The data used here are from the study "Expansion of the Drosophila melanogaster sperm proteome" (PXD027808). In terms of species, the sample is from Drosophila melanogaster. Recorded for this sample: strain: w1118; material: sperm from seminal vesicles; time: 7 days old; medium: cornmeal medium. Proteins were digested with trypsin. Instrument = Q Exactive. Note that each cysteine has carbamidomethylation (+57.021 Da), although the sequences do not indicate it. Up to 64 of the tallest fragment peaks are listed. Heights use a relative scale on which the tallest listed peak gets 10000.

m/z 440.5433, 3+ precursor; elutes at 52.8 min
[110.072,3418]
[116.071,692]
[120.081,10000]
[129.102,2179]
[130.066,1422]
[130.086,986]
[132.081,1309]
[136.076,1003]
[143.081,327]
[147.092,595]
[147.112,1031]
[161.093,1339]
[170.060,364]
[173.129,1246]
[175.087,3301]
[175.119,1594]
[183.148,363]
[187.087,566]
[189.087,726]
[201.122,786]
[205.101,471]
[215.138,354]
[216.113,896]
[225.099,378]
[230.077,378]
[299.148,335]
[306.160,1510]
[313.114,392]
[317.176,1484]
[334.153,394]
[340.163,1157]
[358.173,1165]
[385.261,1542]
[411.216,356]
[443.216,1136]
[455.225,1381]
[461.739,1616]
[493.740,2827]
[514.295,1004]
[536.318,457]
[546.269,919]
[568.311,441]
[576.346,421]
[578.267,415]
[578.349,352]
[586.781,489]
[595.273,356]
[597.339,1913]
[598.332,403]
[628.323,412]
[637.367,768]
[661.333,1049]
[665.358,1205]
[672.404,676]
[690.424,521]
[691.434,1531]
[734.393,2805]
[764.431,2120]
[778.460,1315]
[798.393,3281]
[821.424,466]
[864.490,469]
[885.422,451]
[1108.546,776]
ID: FWTSHM[+15.9949]EPIR
Chance of being right: 99%
Molecular formula: C60H86N16O16S
Theoretical neutral mass: 1318.6128 Da
Share of listed intensity explained: 49%
Bond coverage: 8 of 9
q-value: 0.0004
Protein match: WD repeat-containing protein on Y chromosome (WDY, B4F7L9)
Protein positions: 188-197
Protein's organism: Drosophila melanogaster
Neutral mass: 1318.608 Da
Order not fixed by the main ion series: P8-I9
Fragment assignments: y1 (175.12); y3 (385.26); y4 (514.30); y5 (661.33); y6 (798.39); y7 (885.42); y7++ (443.22); y8++ (493.74); y9++ (586.78); b2 (334.15); y5-CH4SO (597.34); y6-CH4SO (734.39); y7-CH4SO (821.42); y7-CH4SO++ (411.22); y8-CH4SO++ (461.74); y9-CH4SO (1108.55); y9-NH3++ (578.27); a2 (306.16); imm H (110.07); imm F (120.08)